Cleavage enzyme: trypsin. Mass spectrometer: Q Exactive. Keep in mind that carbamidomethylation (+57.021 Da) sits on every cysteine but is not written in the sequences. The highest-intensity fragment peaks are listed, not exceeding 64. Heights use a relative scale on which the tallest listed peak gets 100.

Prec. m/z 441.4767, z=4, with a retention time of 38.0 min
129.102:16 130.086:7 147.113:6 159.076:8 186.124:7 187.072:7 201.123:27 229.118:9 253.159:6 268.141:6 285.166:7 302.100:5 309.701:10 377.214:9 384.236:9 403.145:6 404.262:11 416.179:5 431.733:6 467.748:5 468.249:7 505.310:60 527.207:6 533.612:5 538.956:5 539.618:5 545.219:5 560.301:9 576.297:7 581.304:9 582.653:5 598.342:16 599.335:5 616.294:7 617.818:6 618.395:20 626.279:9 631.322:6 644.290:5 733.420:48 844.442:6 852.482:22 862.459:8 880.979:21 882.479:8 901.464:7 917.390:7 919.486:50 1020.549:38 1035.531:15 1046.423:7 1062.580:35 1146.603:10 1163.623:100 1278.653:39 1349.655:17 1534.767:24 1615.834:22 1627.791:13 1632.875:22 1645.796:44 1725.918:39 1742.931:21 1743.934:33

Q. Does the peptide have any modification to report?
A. No, nothing to report.

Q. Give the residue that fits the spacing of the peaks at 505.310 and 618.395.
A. Gap: 113.085 | Match: leucine or isoleucine (L/I) | Residue mass: 113.084

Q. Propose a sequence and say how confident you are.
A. VEGKDDVTGEDLTTRK (prob. 0.99)

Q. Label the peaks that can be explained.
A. 129.102 [y1-H2O]; 130.086 [y1-NH3]; 147.113 [y1]; 159.076 [int(TG)]; 186.124 [int(GK)]; 187.072 [int(EG)]; 201.123 [a2]; 229.118 [b2]; 253.159 [y4(2+)]; 302.100 [int(GED)]; 309.701 [y5(2+)]; 403.145 [int(TGED)]; 404.262 [y3]; 416.179 [int(GKDD)]; 431.733 [y7(2+)]; 505.310 [y4]; 560.301 [y10(2+)]; 616.294 [a6]; 617.818 [y11(2+)]; 618.395 [y5]; 626.279 [b6-H2O]; 644.290 [b6]; 733.420 [y6]; 862.459 [y7]; 919.486 [y8]; 1349.655 [y12]; 1534.767 [y14]; 1645.796 [y15-H2O]